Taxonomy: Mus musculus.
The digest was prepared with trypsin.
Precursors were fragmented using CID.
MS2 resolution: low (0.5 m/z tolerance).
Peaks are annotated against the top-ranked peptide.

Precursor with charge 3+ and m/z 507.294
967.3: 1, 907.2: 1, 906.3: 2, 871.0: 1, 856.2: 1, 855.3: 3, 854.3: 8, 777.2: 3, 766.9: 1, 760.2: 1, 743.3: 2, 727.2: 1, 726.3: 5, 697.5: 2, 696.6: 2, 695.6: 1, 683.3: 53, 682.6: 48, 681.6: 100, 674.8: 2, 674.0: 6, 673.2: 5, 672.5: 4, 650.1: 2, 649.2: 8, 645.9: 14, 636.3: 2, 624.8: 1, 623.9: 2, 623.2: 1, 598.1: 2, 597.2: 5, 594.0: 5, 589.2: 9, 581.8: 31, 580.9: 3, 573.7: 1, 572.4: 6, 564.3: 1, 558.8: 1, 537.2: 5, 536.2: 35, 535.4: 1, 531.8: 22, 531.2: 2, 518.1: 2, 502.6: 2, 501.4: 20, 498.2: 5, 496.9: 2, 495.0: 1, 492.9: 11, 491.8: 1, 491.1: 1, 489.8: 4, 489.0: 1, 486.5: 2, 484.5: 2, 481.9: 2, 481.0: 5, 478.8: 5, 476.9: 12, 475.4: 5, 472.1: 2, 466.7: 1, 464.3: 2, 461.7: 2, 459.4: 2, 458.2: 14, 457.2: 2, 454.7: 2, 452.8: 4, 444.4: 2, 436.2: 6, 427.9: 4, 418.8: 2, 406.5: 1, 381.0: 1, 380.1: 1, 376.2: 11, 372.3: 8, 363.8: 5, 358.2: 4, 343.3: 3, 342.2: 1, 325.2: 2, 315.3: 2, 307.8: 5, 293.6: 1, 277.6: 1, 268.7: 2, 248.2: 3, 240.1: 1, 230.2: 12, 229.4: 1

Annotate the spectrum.
- 307.8: b3 2+
- 343.3: b1
- 358.2: y1-H2O
- 372.3: b4 2+
- 376.2: y1
- 436.2: b5 2+
- 458.2: b2
- 459.4: b2 isotope
- 492.9: b6 2+
- 501.4: precursor-H2O 3+
- 531.8: y6 2+
- 536.2: y2
- 537.2: y2 isotope
- 589.2: y7 2+
- 649.2: y3
- 650.1: y3 isotope
- 854.3: b5-NH3
- 855.3: b5-NH3 isotope
- 906.3: y5
- 907.2: y5 isotope

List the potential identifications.
[TMT6plex]-IDREQIC[Carbamidomethyl]K[TMT6plex]
Certainty: very strong
Lower-ranked matches: none

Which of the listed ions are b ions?
b1, b2, b3, b4, b5 and b6.